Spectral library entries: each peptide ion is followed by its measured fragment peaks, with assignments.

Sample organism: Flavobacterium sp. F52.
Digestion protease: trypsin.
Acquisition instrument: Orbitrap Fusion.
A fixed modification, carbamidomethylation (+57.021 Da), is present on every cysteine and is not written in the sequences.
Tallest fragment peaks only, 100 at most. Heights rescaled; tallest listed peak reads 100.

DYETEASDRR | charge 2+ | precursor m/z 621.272
231.099 1 int(ET)
251.103 27 a2
265.119 1 int(YE-28)
279.098 13 b2
293.113 3 int(YE)
302.134 2 int(TEA)
302.664 6 y5^2+
303.177 12
304.185 1
313.211 4 y2-18
314.195 5 y2-17
331.220 44 y2
342.128 2 int(ETE-18)
360.140 2 int(ETE)
367.180 3 y6^2+
408.140 13 b3
408.702 2 y7-18^2+
413.167 2
417.706 21 y7^2+
429.221 2 y3-17
446.244 2 y3
459.274 5
469.725 2
470.230 3
473.221 2 y8-18^2+
473.715 3 y8-17^2+
482.227 12 y8^2+
486.181 3
491.174 5 b4-18
500.766 3
504.191 6
509.189 11 b4
516.252 13 y4-17
533.280 3 y4
541.747 2
544.282 2
554.754 3 y9-18^2+
555.253 5 y9-17^2+
563.758 100 y9^2+
565.290 2
568.750 3
569.245 1
586.304 3 y5-18
587.287 17 y5-17
590.761 6
597.267 2
599.260 7
603.259 2
603.759 6
603.818 3
604.252 2
604.317 13 y5
606.765 1
612.267 27 prec-18^2+
612.761 29 prec-17^2+
612.824 8
638.228 6 b5
660.293 3
673.327 3
678.304 3
691.257 3 b6-18
691.335 2
698.321 2
709.264 9 b6
715.349 3 y6-18
716.330 17 y6-17
733.356 6 y6
753.433 2
774.370 4
778.300 2
783.394 2
789.338 3
792.385 3
796.298 4 b7
798.418 3
799.369 3
800.368 3
807.350 2
815.437 2
816.393 7 y7-18
817.378 30 y7-17
834.404 10 y7
867.511 2
893.315 3 b8-18
903.411 2
911.322 7 b8
921.425 2
922.469 3
928.410 5
938.452 3
939.497 17
945.436 3 y8-18
946.422 16 y8-17
963.445 6 y8
970.414 1
983.496 4
1000.521 2
1039.439 1
1067.427 6 b9
1085.435 10
Conf.: 0.99